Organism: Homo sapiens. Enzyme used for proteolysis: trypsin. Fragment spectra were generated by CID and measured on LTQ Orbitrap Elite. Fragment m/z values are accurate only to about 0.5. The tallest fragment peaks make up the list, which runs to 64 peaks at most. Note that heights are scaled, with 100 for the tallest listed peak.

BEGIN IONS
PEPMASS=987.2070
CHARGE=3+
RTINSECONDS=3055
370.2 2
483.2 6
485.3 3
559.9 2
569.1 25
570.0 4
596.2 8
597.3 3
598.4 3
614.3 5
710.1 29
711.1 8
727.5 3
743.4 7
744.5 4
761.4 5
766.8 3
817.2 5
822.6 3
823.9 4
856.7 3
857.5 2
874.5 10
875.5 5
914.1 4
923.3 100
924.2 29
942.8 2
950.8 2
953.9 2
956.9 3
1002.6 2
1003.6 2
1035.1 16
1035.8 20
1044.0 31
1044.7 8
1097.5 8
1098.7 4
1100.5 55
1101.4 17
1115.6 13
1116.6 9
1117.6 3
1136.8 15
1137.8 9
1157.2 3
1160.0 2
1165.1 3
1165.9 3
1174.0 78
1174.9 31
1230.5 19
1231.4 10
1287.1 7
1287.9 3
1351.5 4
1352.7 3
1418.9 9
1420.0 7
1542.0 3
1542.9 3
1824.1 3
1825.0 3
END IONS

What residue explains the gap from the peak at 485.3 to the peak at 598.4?
Delta = 113.1; match: leucine or isoleucine (L/I) (residue mass 113.1).

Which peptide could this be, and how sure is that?
EEELLFLQLPDTLPGQPPTQDIKPIK
Confidence: confident
Competing matches: none

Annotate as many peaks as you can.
{"370.2": "b3-H2O", "483.2": "b4-H2O", "485.3": "y4", "569.1": "y10^2+", "598.4": "y5", "614.3": "b5", "710.1": "y13^2+", "743.4": "b6-H2O", "744.5": "b6-H2O isotope", "761.4": "b6", "766.8": "y14^2+", "817.2": "y15^2+", "874.5": "b7 or y16^2+", "914.1": "y17-H2O^2+", "923.3": "y17^2+", "942.8": "y8", "1002.6": "b8", "1035.1": "y19-H2O^2+ or y19-NH3^2+", "1044.0": "y19^2+", "1100.5": "y20^2+", "1115.6": "b9", "1116.6": "b9 isotope", "1136.8": "y10", "1137.8": "y10 isotope", "1174.0": "y21^2+", "1230.5": "y22^2+", "1287.1": "y23^2+", "1351.5": "y24^2+", "1418.9": "y13", "1420.0": "y13 isotope", "1542.0": "b13", "1542.9": "b13 isotope", "1824.1": "b16", "1825.0": "b16 isotope"}